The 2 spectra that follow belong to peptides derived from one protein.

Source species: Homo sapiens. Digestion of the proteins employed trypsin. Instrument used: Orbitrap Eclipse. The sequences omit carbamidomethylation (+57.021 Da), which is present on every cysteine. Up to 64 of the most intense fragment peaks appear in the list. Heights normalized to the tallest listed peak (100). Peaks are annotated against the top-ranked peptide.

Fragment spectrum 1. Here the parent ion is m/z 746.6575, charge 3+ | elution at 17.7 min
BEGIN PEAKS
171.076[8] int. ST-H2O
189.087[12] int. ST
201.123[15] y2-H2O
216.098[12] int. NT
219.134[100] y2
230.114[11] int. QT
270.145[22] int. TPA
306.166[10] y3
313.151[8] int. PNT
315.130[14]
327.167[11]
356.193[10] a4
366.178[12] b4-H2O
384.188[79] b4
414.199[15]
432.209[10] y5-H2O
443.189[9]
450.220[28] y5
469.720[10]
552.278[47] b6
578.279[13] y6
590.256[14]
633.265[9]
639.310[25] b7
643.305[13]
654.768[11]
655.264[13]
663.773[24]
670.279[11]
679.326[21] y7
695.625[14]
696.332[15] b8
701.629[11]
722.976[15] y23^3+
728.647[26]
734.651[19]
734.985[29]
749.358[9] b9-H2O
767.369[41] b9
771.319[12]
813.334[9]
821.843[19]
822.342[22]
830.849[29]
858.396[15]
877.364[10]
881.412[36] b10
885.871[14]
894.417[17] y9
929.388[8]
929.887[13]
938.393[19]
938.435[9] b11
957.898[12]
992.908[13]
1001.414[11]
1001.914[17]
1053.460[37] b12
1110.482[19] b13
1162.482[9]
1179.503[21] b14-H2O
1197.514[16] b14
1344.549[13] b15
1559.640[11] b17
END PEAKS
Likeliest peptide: APNTPASGANGDGSM[+15.9949]SQTQSGSTV [confident, 98%]

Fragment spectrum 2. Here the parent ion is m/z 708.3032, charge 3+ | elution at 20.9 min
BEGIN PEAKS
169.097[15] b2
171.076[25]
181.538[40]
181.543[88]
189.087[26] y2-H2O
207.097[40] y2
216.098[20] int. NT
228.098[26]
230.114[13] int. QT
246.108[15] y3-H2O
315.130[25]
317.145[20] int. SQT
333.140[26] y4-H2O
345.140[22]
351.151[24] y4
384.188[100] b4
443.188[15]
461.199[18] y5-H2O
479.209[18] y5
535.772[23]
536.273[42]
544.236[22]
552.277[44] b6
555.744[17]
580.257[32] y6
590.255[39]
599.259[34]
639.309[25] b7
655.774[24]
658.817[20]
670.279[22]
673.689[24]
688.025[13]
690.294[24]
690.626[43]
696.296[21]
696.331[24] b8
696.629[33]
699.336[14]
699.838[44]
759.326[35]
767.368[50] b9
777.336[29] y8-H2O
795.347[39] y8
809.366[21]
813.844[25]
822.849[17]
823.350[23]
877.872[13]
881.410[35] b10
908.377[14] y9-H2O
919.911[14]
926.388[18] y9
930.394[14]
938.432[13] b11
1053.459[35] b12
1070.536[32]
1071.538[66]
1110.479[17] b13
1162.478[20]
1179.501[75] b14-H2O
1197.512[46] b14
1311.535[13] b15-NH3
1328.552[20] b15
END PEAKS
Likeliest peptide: APNTPASGANGDGSMSQTQSGST [confident, 99%]

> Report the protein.
Protease 1 (P15636, Achromobacter lyticus).

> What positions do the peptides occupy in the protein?
APNTPASGANGDGSMSQTQSGST (287-309), APNTPASGANGDGSMSQTQSGSTV (287-310).

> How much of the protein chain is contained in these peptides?
They cover 4% of the protein, 24 of its 653 residues.